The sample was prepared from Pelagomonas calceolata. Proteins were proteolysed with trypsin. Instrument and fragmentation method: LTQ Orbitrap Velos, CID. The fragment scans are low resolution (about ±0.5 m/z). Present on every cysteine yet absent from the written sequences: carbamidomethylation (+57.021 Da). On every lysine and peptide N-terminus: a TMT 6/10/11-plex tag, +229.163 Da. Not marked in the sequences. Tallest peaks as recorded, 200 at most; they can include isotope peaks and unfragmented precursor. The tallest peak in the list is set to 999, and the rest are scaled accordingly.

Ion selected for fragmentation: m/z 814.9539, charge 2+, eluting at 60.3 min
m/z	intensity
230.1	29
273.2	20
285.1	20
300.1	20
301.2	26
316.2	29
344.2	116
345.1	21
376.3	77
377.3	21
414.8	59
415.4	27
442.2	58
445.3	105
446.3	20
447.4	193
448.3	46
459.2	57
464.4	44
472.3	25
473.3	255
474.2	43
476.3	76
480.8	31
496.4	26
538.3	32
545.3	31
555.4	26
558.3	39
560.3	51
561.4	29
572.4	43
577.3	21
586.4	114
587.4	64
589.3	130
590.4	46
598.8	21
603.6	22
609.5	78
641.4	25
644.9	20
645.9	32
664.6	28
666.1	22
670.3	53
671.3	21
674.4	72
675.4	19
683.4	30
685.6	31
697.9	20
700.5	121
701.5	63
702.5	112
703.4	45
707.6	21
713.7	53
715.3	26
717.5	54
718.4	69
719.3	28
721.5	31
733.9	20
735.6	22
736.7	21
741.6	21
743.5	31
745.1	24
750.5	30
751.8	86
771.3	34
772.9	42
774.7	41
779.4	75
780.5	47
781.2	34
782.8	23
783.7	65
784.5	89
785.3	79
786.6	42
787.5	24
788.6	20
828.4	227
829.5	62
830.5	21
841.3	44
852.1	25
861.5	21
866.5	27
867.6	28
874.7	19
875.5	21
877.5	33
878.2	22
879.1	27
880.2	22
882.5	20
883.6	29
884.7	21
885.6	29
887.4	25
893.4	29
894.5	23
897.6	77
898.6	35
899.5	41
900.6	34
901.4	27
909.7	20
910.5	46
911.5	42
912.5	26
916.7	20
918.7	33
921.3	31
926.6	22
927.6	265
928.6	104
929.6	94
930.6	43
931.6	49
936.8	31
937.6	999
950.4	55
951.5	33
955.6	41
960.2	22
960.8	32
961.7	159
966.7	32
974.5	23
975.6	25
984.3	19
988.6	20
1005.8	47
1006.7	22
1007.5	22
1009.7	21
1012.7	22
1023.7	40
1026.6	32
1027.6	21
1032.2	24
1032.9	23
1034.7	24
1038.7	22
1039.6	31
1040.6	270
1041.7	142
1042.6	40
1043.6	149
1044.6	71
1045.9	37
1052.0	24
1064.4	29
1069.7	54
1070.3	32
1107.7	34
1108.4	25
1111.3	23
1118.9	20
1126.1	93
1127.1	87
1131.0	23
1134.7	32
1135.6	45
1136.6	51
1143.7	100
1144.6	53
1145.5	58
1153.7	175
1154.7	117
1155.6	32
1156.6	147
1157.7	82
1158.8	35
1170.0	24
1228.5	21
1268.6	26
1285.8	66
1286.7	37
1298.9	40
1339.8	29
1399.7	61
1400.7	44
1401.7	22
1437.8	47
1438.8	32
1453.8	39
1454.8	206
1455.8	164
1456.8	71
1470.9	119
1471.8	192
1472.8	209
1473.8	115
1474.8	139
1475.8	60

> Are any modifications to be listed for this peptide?
No, none.

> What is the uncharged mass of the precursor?
Neutral mass = 2 × (m/z − 1.00728) = 1627.893 Da.

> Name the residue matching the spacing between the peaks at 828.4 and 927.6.
Measured gap 99.2 versus residue mass 99.1: a match to valine (V).

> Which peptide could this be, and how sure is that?
NELNQVILWDR
Confidence: 99%

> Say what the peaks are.
476.3 (y3) | 589.3 (y4) | 702.5 (y5) | 929.6 (y7) | 1043.6 (y8) | 1156.6 (y9) | 344.2 (b1) | 473.3 (b2) | 586.4 (b3) | 700.5 (b4) | 828.4 (b5) | 927.6 (b6) | 1040.6 (b7) | 1153.7 (b8) | 1339.8 (b9) | 1454.8 (b10) | 459.2 (y3-NH3) | 784.5 (y6-NH3) | 1026.6 (y8-NH3) | 683.4 (b4-NH3) | 910.5 (b6-NH3) | 1437.8 (b10-NH3) | 316.2 (a1) | 445.3 (a2) | 474.2 (b2 13C) | 590.4 (y4 13C) | 701.5 (b4 13C) | 703.4 (y5 13C) | 829.5 (b5 13C) | 928.6 (b6 13C) | 930.6 (y7 13C) | 1027.6 (y8-NH3 13C) | 1041.7 (b7 13C) | 1044.6 (y8 13C) | 1154.7 (b8 13C) | 1157.7 (y9 13C) | 1438.8 (b10-NH3 13C) | 1455.8 (b10 13C)

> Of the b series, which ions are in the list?
b1, b2, b3, b4, b5, b6, b7, b8, b9 and b10.